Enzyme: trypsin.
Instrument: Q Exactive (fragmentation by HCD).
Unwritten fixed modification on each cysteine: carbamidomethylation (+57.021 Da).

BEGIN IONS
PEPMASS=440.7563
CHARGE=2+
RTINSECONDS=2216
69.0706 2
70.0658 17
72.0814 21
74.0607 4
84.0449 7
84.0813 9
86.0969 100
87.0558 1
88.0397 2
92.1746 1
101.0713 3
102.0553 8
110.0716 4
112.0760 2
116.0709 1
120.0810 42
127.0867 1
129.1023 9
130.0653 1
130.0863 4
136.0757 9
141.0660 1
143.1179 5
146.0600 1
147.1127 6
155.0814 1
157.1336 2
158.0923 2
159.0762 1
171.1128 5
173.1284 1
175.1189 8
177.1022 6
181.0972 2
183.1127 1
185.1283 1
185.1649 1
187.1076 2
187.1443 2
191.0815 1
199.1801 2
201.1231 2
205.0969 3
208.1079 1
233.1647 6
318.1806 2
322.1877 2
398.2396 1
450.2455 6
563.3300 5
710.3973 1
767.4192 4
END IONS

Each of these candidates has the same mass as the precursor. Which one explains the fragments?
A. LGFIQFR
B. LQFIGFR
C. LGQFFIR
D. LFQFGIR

A; LGFIQFR. For the b and y ions, the match counts are 8 for A, 3 for B, 4 for C and 2 for D.

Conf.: firm, 99%
Peak identities: 175.12 = y1, 322.19 = y2, 450.25 = y3, 563.33 = y4, 710.40 = y5, 767.42 = y6, 171.11 = b2, 318.18 = b3, 158.09 = y1-NH3, 143.12 = a2, 177.10 = int(GF-CO), 205.10 = int(GF), 84.04 = imm. Q-NH3, 86.10 = imm. L/I, 101.07 = imm. Q, 120.08 = imm. F